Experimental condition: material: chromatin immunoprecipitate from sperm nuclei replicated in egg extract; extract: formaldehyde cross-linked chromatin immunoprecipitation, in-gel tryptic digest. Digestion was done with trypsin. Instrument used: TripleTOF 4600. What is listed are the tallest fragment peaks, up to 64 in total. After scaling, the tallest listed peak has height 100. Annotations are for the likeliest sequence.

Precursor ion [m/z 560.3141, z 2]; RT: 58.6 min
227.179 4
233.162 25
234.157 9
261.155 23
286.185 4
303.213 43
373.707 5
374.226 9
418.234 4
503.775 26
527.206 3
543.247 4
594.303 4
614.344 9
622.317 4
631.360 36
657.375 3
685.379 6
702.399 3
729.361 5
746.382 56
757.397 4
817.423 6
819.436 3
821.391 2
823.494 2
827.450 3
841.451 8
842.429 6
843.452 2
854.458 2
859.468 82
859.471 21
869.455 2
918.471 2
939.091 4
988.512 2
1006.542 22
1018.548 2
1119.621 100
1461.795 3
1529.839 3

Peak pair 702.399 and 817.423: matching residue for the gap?
Measured gap 115.024 versus residue mass 115.027: a match to aspartate (D).

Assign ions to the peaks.
303.213 is y2; 418.234 is y3; 631.360 is y5; 746.382 is y6; 859.468 is y7; 1006.542 is y8; 503.775 is y8 2+; 261.155 is b2; 702.399 is b6; 817.423 is b7; 286.185 is y2-NH3; 729.361 is y6-NH3; 841.451 is y7-H2O; 842.429 is y7-NH3; 988.512 is y8-H2O; 233.162 is a2; 1119.621 is precursor

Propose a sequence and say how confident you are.
IFLDNVDKR
Posterior probability: 99%

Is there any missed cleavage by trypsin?
n = 1; after K8.

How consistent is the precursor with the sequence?
The m/z calculates to 560.3115, so the error is +4.7 ppm.

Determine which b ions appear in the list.
b2, b6 and b7.

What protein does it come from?
ADP/ATP translocase (slc25a5.S, A0A1L8F2X8), residues 98 to 106.